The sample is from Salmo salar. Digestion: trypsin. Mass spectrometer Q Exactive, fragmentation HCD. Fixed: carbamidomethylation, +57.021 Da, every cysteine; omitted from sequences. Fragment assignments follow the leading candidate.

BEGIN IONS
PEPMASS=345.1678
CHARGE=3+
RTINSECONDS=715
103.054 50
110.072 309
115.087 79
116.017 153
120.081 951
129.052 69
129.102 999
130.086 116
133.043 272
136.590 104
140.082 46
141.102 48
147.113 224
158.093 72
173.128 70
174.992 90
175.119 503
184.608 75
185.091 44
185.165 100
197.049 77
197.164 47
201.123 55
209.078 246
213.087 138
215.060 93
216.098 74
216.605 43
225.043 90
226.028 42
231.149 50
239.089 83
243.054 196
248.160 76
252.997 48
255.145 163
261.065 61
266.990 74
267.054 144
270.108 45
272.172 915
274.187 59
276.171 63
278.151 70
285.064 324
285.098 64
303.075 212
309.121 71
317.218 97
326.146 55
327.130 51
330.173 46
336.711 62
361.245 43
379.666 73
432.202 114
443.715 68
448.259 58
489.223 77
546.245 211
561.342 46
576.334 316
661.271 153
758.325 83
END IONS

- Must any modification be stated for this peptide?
  No reportable modification.

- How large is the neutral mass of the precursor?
  The neutral mass is 1032.482 Da, from (m/z − 1.00728) × 3.

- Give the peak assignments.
  imm F at 120.081, imm C(cam) at 133.043, y2²⁺ at 136.590, y1-NH3 at 158.093, y1 at 175.119, y3²⁺ at 216.605, y2-NH3 at 255.145, int. PDG at 270.108, y2 at 272.172, b2 at 276.171, int. PDGG at 327.130, y7²⁺ at 379.666, y3 at 432.202, y8²⁺ at 443.715, y4 at 489.223, y5 at 546.245, y6 at 661.271, y7 at 758.325

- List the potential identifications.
  FKPDGGCPR (prob. 99%)

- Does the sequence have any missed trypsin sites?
  Missed sites: 0.

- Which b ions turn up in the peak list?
  b2.